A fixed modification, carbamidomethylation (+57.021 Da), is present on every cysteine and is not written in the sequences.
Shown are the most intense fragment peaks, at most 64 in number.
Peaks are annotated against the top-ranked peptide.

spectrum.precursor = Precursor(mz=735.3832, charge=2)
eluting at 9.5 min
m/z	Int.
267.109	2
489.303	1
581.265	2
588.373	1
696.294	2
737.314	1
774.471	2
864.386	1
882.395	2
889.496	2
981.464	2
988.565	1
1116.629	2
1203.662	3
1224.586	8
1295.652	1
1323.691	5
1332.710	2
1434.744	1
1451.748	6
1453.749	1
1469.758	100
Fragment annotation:
- 267.109: b2
- 489.303: y4
- 581.265: b5
- 588.373: y5
- 696.294: b6
- 774.471: y7
- 864.386: b8-H2O
- 882.395: b8
- 889.496: y8
- 981.464: b9
- 988.565: y9
- 1116.629: y10
- 1203.662: y11
- 1224.586: b11
- 1332.710: y12
- 1469.758: prec
Peptide matches:
  HESQVDSVVKDVK 99%
PTMs: none
Elemental formula: C62H104N18O23
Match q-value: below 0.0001
Protein's organism: Mus musculus
Precursor neutral mass: 1468.752 Da

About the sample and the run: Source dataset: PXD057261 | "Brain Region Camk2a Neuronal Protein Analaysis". Source organism: Mus musculus. The proteins underwent trypsin digestion. Data acquired on timsTOF Pro.